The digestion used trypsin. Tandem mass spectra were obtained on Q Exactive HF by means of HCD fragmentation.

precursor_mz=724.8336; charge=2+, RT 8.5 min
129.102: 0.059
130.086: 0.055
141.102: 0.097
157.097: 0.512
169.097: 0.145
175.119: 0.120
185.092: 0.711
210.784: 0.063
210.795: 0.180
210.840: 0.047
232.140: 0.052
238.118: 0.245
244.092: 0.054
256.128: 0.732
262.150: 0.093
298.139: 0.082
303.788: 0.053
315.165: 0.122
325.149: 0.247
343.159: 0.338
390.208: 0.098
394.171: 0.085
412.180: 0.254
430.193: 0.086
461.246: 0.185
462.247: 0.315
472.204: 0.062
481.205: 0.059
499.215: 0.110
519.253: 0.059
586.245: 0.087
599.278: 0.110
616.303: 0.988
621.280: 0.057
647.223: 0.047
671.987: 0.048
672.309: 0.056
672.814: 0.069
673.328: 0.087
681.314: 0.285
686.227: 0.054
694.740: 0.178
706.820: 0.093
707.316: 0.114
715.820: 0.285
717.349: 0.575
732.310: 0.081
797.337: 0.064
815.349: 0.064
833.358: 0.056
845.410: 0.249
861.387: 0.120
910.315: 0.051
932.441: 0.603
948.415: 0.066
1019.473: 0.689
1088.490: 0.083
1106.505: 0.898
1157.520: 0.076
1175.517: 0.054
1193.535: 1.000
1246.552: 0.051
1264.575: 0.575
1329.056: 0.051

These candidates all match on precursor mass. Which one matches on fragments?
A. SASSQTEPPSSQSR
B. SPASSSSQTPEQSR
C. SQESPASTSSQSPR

Final answer: B, SPASSSSQTPEQSR. Matched b and y ions by option: 4 for A, 19 for B and 2 for C.

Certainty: near certain
Assigned peaks: 1193.54 (y11), 616.30 (y5), 1106.51 (y10), 256.13 (b3), 185.09 (b2), 1019.47 (y9), 932.44 (y8), 1264.58 (y12), 717.35 (y6), 157.10 (a2), 343.16 (b4), 681.31 (y13++), 715.82 (precursor-H2O++), 412.18 (b5-H2O), 845.41 (y7), 325.15 (b4-H2O), 238.12 (b3-H2O), 169.10 (internal-PA), 315.17 (a4), 175.12 (y1), 499.22 (b6-H2O), 599.28 (y5-NH3), 390.21 (y3), 141.10 (internal-PA-CO), 262.15 (y2), 586.25 (b7-H2O), 430.19 (b5), 1088.49 (y10-H2O), 732.31 (b8), 672.81 (y13-H2O++ M+1), 815.35 (b9-H2O), 519.25 (y4), 672.31 (y13-H2O++), 833.36 (b9), 1175.52 (y11-H2O), 1246.55 (y12-H2O)